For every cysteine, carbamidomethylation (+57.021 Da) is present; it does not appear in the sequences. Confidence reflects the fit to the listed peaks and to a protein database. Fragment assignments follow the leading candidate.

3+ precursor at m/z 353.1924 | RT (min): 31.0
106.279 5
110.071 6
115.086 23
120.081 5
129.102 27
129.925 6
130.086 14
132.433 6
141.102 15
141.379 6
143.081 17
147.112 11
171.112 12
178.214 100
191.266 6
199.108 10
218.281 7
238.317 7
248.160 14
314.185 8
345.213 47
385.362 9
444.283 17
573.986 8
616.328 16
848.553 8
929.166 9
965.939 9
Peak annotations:
m/z 147.112: y1
m/z 248.160: y2
m/z 345.213: y3
m/z 444.283: y4
m/z 616.328: y6
m/z 143.081: b2
m/z 129.102: y1-H2O
m/z 130.086: y1-NH3
m/z 115.086: a2
ID: AAGK[GG]GDVPTK (99%)
Elemental formula: C44H76N14O16; Monoisotopic mass: 1056.5564 Da; Precursor mass error: -0.9 ppm; Explained intensity: 43%; Cleavages seen: 6 of 9; Taxon: Homo sapiens; Observed mass: 1056.555 Da

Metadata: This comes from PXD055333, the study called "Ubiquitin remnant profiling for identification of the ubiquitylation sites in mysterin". Taxonomy: Homo sapiens. Conditions of this sample: strain: HEK293T; material: cells; genotype: mysterin ATPase mutant (K2426A/K2775A) overexpression; extract: K-ε-GG ubiquitin remnant peptide enrichment. Cleaved with trypsin. Run on Orbitrap Fusion Lumos, fragmented with HCD.